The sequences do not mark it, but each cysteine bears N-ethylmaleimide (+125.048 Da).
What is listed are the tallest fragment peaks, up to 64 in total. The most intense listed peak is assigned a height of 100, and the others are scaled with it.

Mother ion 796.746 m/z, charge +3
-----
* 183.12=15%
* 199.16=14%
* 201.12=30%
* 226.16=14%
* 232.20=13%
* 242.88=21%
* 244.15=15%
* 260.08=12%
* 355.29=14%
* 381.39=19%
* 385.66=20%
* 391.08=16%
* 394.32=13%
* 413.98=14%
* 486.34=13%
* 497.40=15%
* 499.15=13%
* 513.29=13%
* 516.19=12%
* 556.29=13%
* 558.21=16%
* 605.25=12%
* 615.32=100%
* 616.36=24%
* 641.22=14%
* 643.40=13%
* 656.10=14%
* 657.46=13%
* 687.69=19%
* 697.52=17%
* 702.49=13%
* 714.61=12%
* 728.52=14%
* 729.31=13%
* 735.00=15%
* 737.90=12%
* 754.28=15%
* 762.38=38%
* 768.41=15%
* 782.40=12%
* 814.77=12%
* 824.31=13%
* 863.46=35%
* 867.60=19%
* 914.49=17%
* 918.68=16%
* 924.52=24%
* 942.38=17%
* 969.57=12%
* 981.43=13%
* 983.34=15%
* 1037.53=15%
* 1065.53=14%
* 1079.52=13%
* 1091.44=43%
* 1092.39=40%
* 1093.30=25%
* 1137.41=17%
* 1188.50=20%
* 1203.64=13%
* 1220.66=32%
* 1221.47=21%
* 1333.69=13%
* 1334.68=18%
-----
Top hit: SSGVALSIAVGLLECTFPNTGAR
Conf.: fairly high
Modifications: only the fixed ones | Monoisotopic mass: 2387.2155 Da | Matched intensity: 31% | Bond coverage: 7 of 22 | Observed mass: 2387.216 Da
Ion assignments: 232.20 [b3+]; 615.32 [y6+]; 616.36 [y6+ 13C]; 762.38 [y7+]; 768.41 [b9-H2O+]; 863.46 [y8+]; 924.52 [b11-H2O+]; 1079.52 [y20++]; 1091.44 [y9+]; 1220.66 [y10+]; 1221.47 [y10+ 13C]; 1333.69 [y11+]

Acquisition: Organisms in this study: Homo sapiens and Mus musculus. Enzyme: trypsin. Mass spectrometer Orbitrap Fusion Lumos, fragmentation HCD. Fragment masses are of low resolution, good to about 0.5 m/z.